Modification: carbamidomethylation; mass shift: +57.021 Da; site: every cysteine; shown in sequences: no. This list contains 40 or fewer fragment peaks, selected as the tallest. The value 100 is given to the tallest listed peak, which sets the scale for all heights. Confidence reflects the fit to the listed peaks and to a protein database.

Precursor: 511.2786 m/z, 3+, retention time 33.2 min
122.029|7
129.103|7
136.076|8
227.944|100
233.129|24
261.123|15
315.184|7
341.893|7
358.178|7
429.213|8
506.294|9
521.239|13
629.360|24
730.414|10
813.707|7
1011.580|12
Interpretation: PYPYPALTPEQKK
Certainty: 0.90
Mods: none
Cleavages seen: 5 of 12
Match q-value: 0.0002
Precursor neutral mass: 1530.814 Da
Annotation:
629.360 → y(5)
315.184 → y(5)^2+
730.414 → y(6)
1011.580 → y(9)
506.294 → y(9)^2+
261.123 → b(2)
358.178 → b(3)
521.239 → b(4)
129.103 → y(1)-18
233.129 → a(2)
429.213 → internal-PYPA
136.076 → imm Y

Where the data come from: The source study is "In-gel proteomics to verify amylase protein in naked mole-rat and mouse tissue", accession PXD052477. Species in the dataset: Mus musculus and Heterocephalus glaber. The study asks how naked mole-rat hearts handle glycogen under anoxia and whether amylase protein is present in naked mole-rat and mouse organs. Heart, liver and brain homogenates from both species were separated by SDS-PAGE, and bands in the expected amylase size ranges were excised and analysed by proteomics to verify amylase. Conditions of this sample: extract: in-gel tryptic digest. enzyme=trypsin. The fragmentation method was HCD, and the measurements were made on Orbitrap Exploris 480.